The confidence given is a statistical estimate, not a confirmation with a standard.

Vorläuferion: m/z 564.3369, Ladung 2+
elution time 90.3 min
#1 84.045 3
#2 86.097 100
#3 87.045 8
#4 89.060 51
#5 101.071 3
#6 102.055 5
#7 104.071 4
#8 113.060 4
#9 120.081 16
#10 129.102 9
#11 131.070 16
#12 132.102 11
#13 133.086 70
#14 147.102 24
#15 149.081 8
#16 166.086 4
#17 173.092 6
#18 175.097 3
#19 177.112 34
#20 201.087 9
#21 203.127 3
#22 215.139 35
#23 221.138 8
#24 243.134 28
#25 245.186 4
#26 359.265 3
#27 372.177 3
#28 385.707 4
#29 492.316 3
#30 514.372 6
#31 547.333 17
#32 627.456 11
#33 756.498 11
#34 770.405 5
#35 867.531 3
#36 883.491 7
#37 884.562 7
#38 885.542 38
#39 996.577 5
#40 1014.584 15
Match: LEERLIELL 80%; or LEERLEILL 15%
Assignments (best match): Imm-L/I at 86.10, y7 at 885.54, a2 at 215.14, b2 at 243.13, y8 at 1014.58, y6 at 756.50, y1 at 132.10, b7 at 883.49, Imm-E at 102.06, b8 at 996.58, y2 at 245.19, Imm-E-H2O at 84.05, y7-H2O at 867.53, b3 at 372.18

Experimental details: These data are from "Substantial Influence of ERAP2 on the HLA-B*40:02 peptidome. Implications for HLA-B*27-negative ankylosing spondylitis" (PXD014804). The specimen is from Homo sapiens. Conditions of this sample: strain: HMy2.C1R transfected with HLA-B*40:02; material: B lymphoblastoid cells; extract: HLA class I-bound peptides (W6/32 immunoaffinity, acid elution). The peptides were not produced by a protease digestion step. Fragmentation by HCD; spectra measured on Q Exactive.